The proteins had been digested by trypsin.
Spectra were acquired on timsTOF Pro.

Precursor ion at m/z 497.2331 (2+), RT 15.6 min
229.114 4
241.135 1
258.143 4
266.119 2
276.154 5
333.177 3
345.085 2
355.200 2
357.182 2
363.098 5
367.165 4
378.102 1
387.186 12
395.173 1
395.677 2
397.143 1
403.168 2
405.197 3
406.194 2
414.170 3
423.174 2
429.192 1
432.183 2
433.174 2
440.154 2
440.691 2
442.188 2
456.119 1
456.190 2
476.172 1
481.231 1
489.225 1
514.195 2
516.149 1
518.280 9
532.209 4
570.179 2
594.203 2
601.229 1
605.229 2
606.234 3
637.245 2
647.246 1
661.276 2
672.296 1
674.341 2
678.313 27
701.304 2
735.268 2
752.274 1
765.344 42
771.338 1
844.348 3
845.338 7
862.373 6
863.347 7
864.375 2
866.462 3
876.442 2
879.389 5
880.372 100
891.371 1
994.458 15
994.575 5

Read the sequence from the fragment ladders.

Precursor (2+) at m/z 497.2331: neutral mass 992.452 Da.

y-ion series, C-terminus onward, starting at 19.018 (water plus a proton):
y2 276.154: +257.136 = maybe A + W, or E + K, or R + T; order not shown
y3 405.197: +129.043 = E
y4 518.280: +113.083 = L/I
y5 678.313: +160.033 = C(+57.02)
y6 765.344: +87.031 = S
y7 880.372: +115.028 = maybe D
Remaining mass between the last y ion and MH+: 113.09 = L/I

b ladder from the N-terminus, baseline proton = 1.007:
b2 229.114: +228.107 = maybe D + L/I, or E + V, or M + P; order not shown
b4 476.172: +247.058 = maybe C(+57.02) + S; order not shown

Sequence with mass gaps: L(115.028 Da)SC[+57.0215]LE(257.136 Da). L = Leu or Ile.

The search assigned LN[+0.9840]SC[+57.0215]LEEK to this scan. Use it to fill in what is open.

115.028 = N[+0.9840] (calculated 115.027)
257.136 = EK (calculated 257.138)
Whole peptide: calculated 992.448 Da, measured 992.452.

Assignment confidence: secure, 99%
Peaks accounted for: y(2) (276.154), y(3) (405.197), y(4) (518.280), y(5) (678.313), y(6) (765.344), y(7) (880.372), y(7)²⁺ (440.691), b(2) (229.114), b(4) (476.172), y(2)-H2O (258.143), y(3)-H2O (387.186), y(5)-NH3 (661.276), y(7)-NH3 (863.347), int(N[+0.9840]SC[+57.0215]-H2O) (345.085), int(N[+0.9840]SC[+57.0215]) (363.098), int(C[+57.0215]LEE) (532.209)